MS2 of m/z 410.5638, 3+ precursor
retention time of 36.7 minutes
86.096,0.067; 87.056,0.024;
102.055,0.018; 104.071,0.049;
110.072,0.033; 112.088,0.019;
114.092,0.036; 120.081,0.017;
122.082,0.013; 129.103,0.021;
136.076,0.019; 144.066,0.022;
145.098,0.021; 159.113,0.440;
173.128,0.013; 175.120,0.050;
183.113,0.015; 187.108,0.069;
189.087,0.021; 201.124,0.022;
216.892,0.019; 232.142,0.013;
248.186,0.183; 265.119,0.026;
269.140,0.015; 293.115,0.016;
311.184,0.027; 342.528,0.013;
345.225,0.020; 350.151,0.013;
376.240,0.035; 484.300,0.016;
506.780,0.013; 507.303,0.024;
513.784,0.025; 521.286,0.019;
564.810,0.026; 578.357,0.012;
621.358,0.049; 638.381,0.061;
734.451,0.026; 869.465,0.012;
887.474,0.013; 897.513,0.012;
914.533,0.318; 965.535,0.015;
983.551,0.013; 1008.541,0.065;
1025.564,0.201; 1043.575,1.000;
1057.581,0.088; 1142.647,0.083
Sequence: SVEYIHRIGR (confidence 0.99)
Backbone bonds with an ion: 8 of 9 | Protein: Probable ATP-dependent RNA helicase DDX52 (DDX52, Q9Y2R4) | Species: Homo sapiens
Ion assignments:
86.096,0.067 imm L/I; 87.056,0.024 ?;
102.055,0.018 imm E; 104.071,0.049 ?;
110.072,0.033 imm H; 112.088,0.019 imm R-NH3;
114.092,0.036 ?; 120.081,0.017 ?;
122.082,0.013 ?; 129.103,0.021 ?;
136.076,0.019 imm Y; 144.066,0.022 ?;
145.098,0.021 ?; 159.113,0.440 a2+;
173.128,0.013 ?; 175.120,0.050 y1+;
183.113,0.015 ?; 187.108,0.069 b2+;
189.087,0.021 ?; 201.124,0.022 ?;
216.892,0.019 ?; 232.142,0.013 y2+;
248.186,0.183 ?; 265.119,0.026 internal EY-CO;
269.140,0.015 ?; 293.115,0.016 internal EY;
311.184,0.027 y5-NH3++; 342.528,0.013 ?;
345.225,0.020 y3+; 350.151,0.013 ?;
376.240,0.035 y6++; 484.300,0.016 y4-NH3+;
506.780,0.013 ?; 507.303,0.024 ?;
513.784,0.025 y8-NH3++; 521.286,0.019 ?;
564.810,0.026 ?; 578.357,0.012 ?;
621.358,0.049 y5-NH3+; 638.381,0.061 y5+;
734.451,0.026 y6-NH3+; 869.465,0.012 ?;
887.474,0.013 ?; 897.513,0.012 y7-NH3+;
914.533,0.318 y7+; 965.535,0.015 ?;
983.551,0.013 ?; 1008.541,0.065 ?;
1025.564,0.201 y8-H2O+; 1043.575,1.000 y8+;
1057.581,0.088 ?; 1142.647,0.083 y9+

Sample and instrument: The sample analysed here came from Homo sapiens. The sample: extract: MHC class I immunoprecipitated peptides. Enzyme field: none; sample not digested. For these measurements the instrument was orbitrap.